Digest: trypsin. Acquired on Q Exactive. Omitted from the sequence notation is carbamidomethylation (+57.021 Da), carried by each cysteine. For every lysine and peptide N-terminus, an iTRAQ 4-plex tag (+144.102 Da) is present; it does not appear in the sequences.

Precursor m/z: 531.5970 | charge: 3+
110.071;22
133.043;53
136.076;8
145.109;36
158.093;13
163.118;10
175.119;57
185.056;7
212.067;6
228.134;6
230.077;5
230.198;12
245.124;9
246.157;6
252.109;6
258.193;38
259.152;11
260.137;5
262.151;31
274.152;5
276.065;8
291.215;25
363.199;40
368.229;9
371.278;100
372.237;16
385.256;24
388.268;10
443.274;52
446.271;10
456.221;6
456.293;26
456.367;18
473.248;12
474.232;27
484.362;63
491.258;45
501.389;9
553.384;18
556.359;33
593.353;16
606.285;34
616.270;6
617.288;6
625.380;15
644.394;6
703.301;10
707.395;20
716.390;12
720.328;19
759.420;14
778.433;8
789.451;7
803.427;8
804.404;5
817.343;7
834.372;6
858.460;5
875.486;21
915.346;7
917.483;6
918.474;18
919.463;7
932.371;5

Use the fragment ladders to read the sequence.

Charge 3+ and m/z 531.5970 put the neutral mass of the precursor at 1591.769 Da.

In the y series, reading runs from the C-terminus and begins at water plus a proton (19.018):
y1 175.119: +156.101 = R
y2 262.151: +87.032 = S
y3 363.199: +101.048 = T
y4 491.258: +128.059 = Q
y5 606.285: +115.027 = D
y6 720.328: +114.043 = N
y7 834.372: +114.044 = N
Interval from the last y ion to the full peptide (MH+): 758.40 = an unassigned stretch

b series | from N-terminus | start H+ (1.007):
b1 258.193: +257.186 = L/I with the terminal +144.10
b2 371.278: +113.085 = L/I
b3 484.362: +113.084 = L/I
b4 644.394: +160.032 = C(+57.02)
b5 759.420: +115.026 = D

So the match is ILICDNNDQTSR, and its mass works out to 1591.775 Da. These steps cannot tell L from I.

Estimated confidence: firm, 99%
Peak assignments:
imm(C(cam)): 133.04
intact tag: 145.11
y1-NH3: 158.09
y1: 175.12
int DN: 230.08
a1: 230.20
y2-NH3: 245.12
b1: 258.19
y2: 262.15
int CD: 276.07
y3: 363.20
b2: 371.28
a3: 456.37
y4-H2O: 473.25
y4-NH3: 474.23
b3: 484.36
y4: 491.26
y5: 606.29
b4: 644.39
y6-NH3: 703.30
y6: 720.33
b5: 759.42
y7-NH3: 817.34
y7: 834.37
y8-NH3: 932.37